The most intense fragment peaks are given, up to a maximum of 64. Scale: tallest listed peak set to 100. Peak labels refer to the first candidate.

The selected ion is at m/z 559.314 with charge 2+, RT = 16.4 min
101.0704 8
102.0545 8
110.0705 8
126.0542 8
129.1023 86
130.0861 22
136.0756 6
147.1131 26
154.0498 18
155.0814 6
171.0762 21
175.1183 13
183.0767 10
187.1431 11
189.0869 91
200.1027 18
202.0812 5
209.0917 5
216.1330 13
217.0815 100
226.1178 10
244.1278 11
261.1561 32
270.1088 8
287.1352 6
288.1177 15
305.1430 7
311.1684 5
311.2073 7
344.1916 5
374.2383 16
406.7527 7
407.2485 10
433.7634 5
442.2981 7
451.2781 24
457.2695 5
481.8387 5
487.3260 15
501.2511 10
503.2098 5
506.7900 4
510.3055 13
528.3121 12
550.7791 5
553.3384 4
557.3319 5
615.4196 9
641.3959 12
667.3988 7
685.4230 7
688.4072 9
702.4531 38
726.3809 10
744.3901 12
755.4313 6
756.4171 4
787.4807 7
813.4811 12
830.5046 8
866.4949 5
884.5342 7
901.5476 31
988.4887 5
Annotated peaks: y1 = 147.11; y2 = 261.16; y3 = 374.24; y4 = 487.33; y5 = 615.42; y6 = 702.45; y7 = 830.50; y8 = 901.55; y8++ = 451.28; b2 = 217.08; b3 = 288.12; b5 = 503.21; b7 = 744.39; y1-H2O = 129.10; y1-NH3 = 130.09; y2-NH3 = 244.13; y6-NH3 = 685.42; y7-NH3 = 813.48; y7-H2O++ = 406.75; y7-NH3++ = 407.25; y9-H2O++ = 506.79; b3-H2O = 270.11; b7-H2O = 726.38; a2 = 189.09; internal-AQ = 200.10; internal-SK = 216.13; internal-AQS = 287.14; internal-QSK = 344.19; imm(Q) = 101.07; imm(E) = 102.05
Shortlist: {"SEAQSKLLNK": 0.99}
Monoisotopic mass: 1116.6139 Da | Matched intensity: 71% | Observed mass: 1116.613 Da

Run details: Sample conditions: run type: standard. Ions fragmented via HCD. The sample consists of synthetic peptides.